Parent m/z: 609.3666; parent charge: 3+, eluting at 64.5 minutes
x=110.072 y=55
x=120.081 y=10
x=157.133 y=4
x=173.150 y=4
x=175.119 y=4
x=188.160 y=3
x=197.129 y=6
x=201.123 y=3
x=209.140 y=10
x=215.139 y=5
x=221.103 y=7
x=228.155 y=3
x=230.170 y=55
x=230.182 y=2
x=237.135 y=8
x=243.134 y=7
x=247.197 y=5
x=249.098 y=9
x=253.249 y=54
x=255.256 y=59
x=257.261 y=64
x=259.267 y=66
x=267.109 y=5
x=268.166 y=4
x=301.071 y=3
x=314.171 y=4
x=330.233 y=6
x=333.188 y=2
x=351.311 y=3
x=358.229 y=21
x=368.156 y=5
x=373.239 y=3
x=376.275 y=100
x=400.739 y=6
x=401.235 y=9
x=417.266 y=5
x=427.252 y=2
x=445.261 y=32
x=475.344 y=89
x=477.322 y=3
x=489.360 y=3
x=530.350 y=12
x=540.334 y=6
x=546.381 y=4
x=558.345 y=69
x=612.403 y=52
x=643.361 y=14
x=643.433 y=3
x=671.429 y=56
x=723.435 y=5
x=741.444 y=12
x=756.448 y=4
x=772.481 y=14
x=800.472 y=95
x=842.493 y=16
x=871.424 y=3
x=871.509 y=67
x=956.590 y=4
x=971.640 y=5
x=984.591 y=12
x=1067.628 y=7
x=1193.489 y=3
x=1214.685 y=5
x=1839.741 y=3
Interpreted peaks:
y1 +K[+229.1629]: 376.275
y2 +V: 475.344
y3 +H: 612.403
y4 +E: 741.444
y5 +T: 842.493
b1 +[+229.1629]-Q: 358.229
b2 +S: 445.261
b3 +L: 558.345
b4 +L: 671.429
b5 +E: 800.472
b6 +A: 871.509
b7 +L: 984.591
b9 +TE: 1214.685
y4-18: 723.435
b2-18: 427.252
b3-18: 540.334
b8-18: 1067.628
a1: 330.233
a2: 417.266
a3: 530.350
a4: 643.433
a5: 772.481
internal LT-18: 197.129
internal SL: 201.123
internal HV-28: 209.140
internal LT: 215.139
internal HV: 237.135
internal LE: 243.134
internal EH-18: 249.098
internal EH: 267.109
internal LEA: 314.171
internal TEH: 368.156
H immonium: 110.072
tag ion: 230.170
Top candidate: [+229.1629]-QSLLEALTEHVK[+229.1629] (near certain, 99%)
Chemical formula: C76[13C]8H142N18[15N]2O24
Monoisotopic mass: 1825.0715 Da
Cleavages seen: 11 of 11
Source protein: Protein CutA, chloroplastic (KIW84_051568, A0A9D4WMZ9)
Neutral mass: 1825.078 Da

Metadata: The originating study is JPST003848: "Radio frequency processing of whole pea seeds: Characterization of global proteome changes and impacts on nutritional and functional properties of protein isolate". The material is from Lathyrus oleraceus subsp. oleraceus. The sample: material: seed protein isolate. The digesting enzyme was trypsin. The measurements were made on Q Exactive.